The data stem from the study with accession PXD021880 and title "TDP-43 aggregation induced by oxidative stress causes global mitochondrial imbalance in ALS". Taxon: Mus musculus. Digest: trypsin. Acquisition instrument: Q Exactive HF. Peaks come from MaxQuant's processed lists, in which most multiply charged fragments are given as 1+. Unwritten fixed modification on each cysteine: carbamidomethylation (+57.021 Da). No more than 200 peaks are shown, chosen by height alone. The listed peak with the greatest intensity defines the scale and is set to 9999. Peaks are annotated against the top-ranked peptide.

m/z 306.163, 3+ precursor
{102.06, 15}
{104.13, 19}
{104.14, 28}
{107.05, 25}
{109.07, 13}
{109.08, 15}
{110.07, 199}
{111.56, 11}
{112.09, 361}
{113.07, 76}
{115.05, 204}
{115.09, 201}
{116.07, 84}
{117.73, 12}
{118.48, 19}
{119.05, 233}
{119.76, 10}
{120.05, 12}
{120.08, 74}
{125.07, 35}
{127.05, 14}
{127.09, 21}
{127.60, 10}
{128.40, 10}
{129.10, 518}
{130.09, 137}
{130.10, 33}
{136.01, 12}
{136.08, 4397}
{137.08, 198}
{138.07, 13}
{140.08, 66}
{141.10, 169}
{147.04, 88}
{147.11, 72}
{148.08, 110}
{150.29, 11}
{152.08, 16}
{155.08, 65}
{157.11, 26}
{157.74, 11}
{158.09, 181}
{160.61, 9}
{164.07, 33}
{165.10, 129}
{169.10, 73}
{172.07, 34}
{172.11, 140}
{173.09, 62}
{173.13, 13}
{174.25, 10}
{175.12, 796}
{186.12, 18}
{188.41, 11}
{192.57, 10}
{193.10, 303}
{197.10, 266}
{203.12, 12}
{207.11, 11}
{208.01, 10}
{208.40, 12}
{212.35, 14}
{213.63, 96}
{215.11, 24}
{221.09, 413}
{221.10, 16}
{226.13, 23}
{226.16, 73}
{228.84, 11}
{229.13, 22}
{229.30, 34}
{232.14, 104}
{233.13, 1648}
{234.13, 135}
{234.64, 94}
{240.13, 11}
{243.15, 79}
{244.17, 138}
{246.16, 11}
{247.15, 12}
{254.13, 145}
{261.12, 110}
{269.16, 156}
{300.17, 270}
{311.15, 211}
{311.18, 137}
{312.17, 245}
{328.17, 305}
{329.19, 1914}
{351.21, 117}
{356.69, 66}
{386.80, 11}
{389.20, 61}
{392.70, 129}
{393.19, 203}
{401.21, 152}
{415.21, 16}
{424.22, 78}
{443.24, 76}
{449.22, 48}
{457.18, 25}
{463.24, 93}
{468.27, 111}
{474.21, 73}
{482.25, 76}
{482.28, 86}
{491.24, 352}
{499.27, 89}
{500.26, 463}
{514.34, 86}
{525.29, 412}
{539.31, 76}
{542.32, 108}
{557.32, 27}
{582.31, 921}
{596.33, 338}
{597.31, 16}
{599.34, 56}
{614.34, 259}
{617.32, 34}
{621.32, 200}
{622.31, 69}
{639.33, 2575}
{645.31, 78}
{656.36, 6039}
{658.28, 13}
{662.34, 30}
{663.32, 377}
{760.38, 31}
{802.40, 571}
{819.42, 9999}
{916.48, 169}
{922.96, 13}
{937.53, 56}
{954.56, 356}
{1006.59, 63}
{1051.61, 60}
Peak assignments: y1 at 175.12 | y2 at 232.14 | y3 at 329.19 | y3^2+ at 165.10 | y4^2+ at 243.15 | y5 at 542.32 | y6 at 599.34 | y6^2+ at 300.17 | y7 at 656.36 | y8 at 819.42 | b2 at 261.12 | y1-18 at 157.11 | y1-17 at 158.09 | y2-17 at 215.11 | y3-18 at 311.18 | y3-17 at 312.17 | y4-17 at 468.27 | y4-17^2+ at 234.64 | y5-17 at 525.29 | y6-17 at 582.31 | y7-17 at 639.33 | y8-17 at 802.40 | a2 at 233.13 | precursor at 916.48 | GG internal at 115.05 | PG-28 internal at 127.09 | PG internal at 155.08 | GGG internal at 172.07 | YG-28 internal at 193.10 | YG internal at 221.09 | GGGR internal at 328.17 | Imm-R-17 at 112.09 | Imm-Y at 136.08 | Imm-Y isotope at 137.08 | a2 isotope at 234.13
Leading candidate: PYGGGRPGR, confident, 99%
Modifications: none
Elemental formula: C39H61N15O11
Calculated monoisotopic mass: 915.4675 Da
Explained intensity: 80%
Source protein: Small ribosomal subunit protein uS4 (Rps9, Q6ZWN5)
Protein positions: 164-172
Precursor neutral mass: 915.467 Da
Order not fixed by the main ion series: none